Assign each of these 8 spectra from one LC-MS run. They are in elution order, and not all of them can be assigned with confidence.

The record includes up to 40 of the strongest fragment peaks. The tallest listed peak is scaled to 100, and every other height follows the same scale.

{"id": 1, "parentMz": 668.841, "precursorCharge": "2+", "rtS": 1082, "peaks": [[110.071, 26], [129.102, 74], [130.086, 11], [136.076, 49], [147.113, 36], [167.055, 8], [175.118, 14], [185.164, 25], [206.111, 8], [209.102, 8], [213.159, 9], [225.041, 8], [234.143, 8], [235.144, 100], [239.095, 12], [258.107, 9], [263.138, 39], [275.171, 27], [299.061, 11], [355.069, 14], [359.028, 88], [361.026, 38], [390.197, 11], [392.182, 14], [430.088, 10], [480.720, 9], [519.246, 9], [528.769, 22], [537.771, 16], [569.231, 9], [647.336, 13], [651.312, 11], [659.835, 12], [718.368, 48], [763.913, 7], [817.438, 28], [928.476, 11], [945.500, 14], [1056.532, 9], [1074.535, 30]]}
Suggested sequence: YVEQVAKEN[Deamidated]GAK [very strong]
Elemental formula: C58H93N15O21; Bond coverage: 9 of 11; Precursor neutral mass: 1335.667 Da
Peak identities: 129.102: y1-H2O, 130.086: y1-NH3, 136.076: imm Y, 147.113: y1, 235.144: a2, 258.107: int(EQ), 263.138: b2, 275.171: y3, 390.197: y4, 392.182: b3, 519.246: y5, 528.769: y10-H2O^2+, 537.771: y10^2+, 647.336: y6, 659.835: prec-H2O^2+, 718.368: y7, 817.438: y8, 928.476: y9-NH3, 945.500: y9, 1056.532: y10-H2O, 1074.535: y10

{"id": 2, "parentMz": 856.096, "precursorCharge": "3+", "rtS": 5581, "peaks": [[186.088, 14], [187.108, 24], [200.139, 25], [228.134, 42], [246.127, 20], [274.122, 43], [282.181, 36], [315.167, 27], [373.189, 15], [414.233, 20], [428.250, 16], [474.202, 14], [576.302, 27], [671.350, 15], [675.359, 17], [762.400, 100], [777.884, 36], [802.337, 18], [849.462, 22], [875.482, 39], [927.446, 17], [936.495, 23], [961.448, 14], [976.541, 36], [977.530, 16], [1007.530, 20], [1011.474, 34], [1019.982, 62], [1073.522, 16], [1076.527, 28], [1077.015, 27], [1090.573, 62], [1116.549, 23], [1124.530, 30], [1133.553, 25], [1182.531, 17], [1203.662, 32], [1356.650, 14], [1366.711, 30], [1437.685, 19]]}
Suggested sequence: VSLNLGQDNEEYLNTISVDDAKK via the M+1 peak [very strong]
Elemental formula: C109H177N29O42; Bond coverage: 13 of 22; Precursor neutral mass: 2565.266 Da (M+1 peak)
Peak identities: 186.088: int(GQ), 187.108: b2, 200.139: int(AK), 228.134: int(LN), 282.181: b3-H2O, 315.167: int(SLN), 373.189: y7-NH3^2+, 414.233: b4, 428.250: int(SLNL), 576.302: y5, 675.359: y6, 762.400: y7, 875.482: y8, 927.446: y16^2+, 976.541: y9, 1011.474: y18-NH3^2+, 1019.982: y18^2+, 1076.527: y19^2+, 1090.573: y10, 1124.530: y20-H2O^2+, 1133.553: y20^2+, 1182.531: b11-NH3, 1203.662: y11, 1366.711: y12

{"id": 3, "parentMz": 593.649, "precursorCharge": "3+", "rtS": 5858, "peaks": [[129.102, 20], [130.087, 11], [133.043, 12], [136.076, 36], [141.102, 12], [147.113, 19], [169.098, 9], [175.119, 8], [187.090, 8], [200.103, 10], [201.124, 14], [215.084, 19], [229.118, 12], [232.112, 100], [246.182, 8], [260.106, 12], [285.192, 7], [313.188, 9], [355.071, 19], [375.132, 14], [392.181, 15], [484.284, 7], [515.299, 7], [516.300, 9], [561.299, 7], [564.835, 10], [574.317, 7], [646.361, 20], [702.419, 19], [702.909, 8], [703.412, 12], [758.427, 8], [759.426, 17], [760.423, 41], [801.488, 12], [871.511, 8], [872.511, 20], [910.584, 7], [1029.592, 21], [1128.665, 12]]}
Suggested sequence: C[Carbamidomethyl]VDLYVDLVKN[Deamidated]NVVK [weak]; C[Carbamidomethyl]VDLYVDLVKNN[Deamidated]VVK [weak]
Precursor neutral mass: 1777.925 Da
Peak identities (best match): 129.102: y1-H2O, 130.087: y1-NH3, 133.043: a1, 136.076: imm Y, 147.113: y1, 201.124: int(DL-CO), 229.118: int(DL), 232.112: a2, 246.182: y2, 260.106: b2, 313.188: int(NVV), 375.132: b3, 392.181: int(DLY), 515.299: y9^2+, 564.835: y10^2+, 574.317: y5, 646.361: y11^2+, 702.419: y6, 702.909: y12^2+, 703.412: y12^2+ iso1, 760.423: y13^2+, 801.488: y7, 1029.592: y9, 1128.665: y10

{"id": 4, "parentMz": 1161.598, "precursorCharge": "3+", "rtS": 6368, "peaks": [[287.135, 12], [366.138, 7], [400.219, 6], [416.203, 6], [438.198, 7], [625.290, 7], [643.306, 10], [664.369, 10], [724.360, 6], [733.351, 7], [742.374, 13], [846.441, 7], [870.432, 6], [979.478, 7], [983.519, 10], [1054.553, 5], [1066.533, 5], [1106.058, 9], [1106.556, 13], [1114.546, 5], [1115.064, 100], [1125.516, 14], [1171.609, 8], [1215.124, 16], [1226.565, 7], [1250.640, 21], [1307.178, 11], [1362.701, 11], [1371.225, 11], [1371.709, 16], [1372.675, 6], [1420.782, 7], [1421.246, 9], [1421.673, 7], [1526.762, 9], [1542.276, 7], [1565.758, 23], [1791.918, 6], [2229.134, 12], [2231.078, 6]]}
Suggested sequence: SAQLGDAVQLASLPPAGDILPNKTPC[Carbamidomethyl]YITGW[Oxidation]GR [very weak]; SAQLGDAVQLASLPPAGDILPNKTP[Oxidation]C[Carbamidomethyl]YITGWGR [very weak]
Precursor neutral mass: 3481.772 Da
Peak identities (best match): 287.135: b3, 400.219: b4, 416.203: y3-H2O, 438.198: int(PPAGD), 625.290: b7-H2O, 643.306: b7, 724.360: b8-H2O, 742.374: b8, 870.432: b9, 983.519: b10, 1054.553: b11, 1066.533: y19^2+, 1106.058: y20-H2O^2+, 1106.556: y20-NH3^2+, 1115.064: y20^2+, 1125.516: y9, 1171.609: y21^2+, 1215.124: y22^2+, 1226.565: y10, 1250.640: y23^2+, 1307.178: y24^2+, 1362.701: y25-NH3^2+, 1371.225: y25^2+, 1542.276: y29^2+, 1565.758: y13, 1791.918: y15, 2229.134: y20

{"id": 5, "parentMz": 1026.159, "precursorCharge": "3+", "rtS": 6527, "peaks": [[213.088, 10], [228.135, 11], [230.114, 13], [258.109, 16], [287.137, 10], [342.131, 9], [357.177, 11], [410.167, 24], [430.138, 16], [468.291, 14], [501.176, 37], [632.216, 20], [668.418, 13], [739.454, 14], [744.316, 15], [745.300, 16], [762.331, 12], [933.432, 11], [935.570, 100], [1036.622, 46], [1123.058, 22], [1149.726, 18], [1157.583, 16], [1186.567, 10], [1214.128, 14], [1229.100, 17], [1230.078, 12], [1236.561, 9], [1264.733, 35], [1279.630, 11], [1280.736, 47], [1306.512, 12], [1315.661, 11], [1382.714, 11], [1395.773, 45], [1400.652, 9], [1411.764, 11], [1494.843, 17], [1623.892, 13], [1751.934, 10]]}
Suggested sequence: QTGC[Carbamidomethyl]AMLC[Carbamidomethyl]ESSVQEVMDLTPVAHLSAIK via the M+1 peak [very strong]
Elemental formula: C128H215N35O44S4; Bond coverage: 14 of 27; Precursor neutral mass: 3075.455 Da (M+1 peak)
Peak identities: 213.088: b2-NH3, 228.135: int(VQ), 230.114: b2, 258.109: int(QE), 287.137: b3, 357.177: int(VQE), 430.138: b4-NH3, 468.291: y9^2+, 501.176: b5-NH3, 632.216: b6-NH3, 668.418: y6, 739.454: y7, 744.316: b7-H2O, 745.300: b7-NH3, 762.331: b7, 935.570: y9, 1036.622: y10, 1157.583: y21^2+, 1214.128: y22^2+, 1264.733: y12, 1279.630: y23^2+, 1306.512: b12-H2O, 1395.773: y13, 1494.843: y14, 1623.892: y15, 1751.934: y16

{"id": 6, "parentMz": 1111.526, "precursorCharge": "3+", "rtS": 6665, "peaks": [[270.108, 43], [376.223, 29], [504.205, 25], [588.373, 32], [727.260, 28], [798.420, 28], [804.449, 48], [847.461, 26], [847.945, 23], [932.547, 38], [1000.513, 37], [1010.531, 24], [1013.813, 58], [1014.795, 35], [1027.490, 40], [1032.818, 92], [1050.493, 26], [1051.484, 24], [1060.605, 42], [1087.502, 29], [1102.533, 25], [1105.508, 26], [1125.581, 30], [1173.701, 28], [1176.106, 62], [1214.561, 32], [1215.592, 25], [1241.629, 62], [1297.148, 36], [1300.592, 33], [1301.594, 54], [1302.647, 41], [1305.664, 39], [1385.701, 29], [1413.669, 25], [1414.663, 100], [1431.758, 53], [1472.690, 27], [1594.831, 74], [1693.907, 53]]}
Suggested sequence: AYGPDGC[Carbamidomethyl]QMTDDAAAIVYEEIQKTDVLTGAK via the M+2 peak [strong]
Elemental formula: C142H224N36O52S2; Bond coverage: 15 of 30; Precursor neutral mass: 3331.556 Da (M+2 peak)
Peak identities: 270.108: int(GPD), 376.223: y4, 504.205: b5, 588.373: y6, 804.449: y8, 847.461: y15^2+, 932.547: y9, 1013.813: y28^3+, 1060.605: y10, 1125.581: y21^2+, 1173.701: y11, 1176.106: y22^2+, 1241.629: y23^2+, 1297.148: y24-NH3^2+, 1305.664: y24^2+, 1431.758: y13, 1594.831: y14, 1693.907: y15

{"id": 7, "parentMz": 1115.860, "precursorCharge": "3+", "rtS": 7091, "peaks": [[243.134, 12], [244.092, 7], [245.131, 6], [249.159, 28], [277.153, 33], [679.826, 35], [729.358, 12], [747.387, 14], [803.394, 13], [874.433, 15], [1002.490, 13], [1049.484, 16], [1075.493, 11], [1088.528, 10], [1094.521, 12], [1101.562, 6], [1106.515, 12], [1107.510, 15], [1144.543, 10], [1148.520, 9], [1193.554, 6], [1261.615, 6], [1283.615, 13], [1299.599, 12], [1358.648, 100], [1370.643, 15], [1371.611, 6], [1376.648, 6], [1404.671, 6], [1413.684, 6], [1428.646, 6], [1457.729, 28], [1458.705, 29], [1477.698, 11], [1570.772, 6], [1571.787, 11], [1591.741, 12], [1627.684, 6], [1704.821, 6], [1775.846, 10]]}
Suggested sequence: LYIEDIVDEFC[Carbamidomethyl]DDFIVPC[Carbamidomethyl]VQAGAVYEHK via the M+1 peak [strong]
Elemental formula: C151H222N34O48S2; Bond coverage: 11 of 27; Precursor neutral mass: 3344.558 Da (M+1 peak)
Peak identities: 243.134: int(IE), 249.159: a2, 277.153: b2, 679.826: y12^2+, 729.358: y13^2+, 747.387: b6, 803.394: y7, 874.433: y8, 1002.490: y9, 1101.562: y10, 1261.615: y11, 1299.599: y22^2+, 1358.648: y12, 1457.729: y13, 1570.772: y14, 1571.787: y14 iso1, 1627.684: b13

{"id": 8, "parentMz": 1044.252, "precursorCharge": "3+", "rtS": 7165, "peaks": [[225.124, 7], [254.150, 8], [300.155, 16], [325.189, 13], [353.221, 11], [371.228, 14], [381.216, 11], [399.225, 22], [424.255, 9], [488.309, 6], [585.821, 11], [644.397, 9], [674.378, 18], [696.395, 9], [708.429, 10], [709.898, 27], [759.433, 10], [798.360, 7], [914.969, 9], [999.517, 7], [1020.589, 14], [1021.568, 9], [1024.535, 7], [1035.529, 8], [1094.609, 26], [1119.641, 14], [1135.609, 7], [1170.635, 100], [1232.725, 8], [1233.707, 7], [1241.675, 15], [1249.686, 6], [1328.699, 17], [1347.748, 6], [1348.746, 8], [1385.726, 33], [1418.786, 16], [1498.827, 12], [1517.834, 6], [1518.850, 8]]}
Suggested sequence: ELGVPLVTGDIPGVAVILGSAPTAQEGVDLIK via the M+2 peak [strong]
Elemental formula: C141H238N34O45; Bond coverage: 12 of 31; Precursor neutral mass: 3129.734 Da (M+2 peak)
Peak identities: 225.124: b2-H2O, 254.150: int(GVP), 300.155: b3, 325.189: int(PGVA), 371.228: a4, 381.216: b4-H2O, 399.225: b4, 424.255: int(PGVAV), 488.309: y4, 585.821: y11^2+, 644.397: y6, 708.429: b7, 1094.609: b11, 1170.635: y11, 1241.675: y12, 1328.699: y13, 1347.748: b14, 1348.746: b14 iso1, 1385.726: y14, 1418.786: b15

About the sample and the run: Cleaved with trypsin.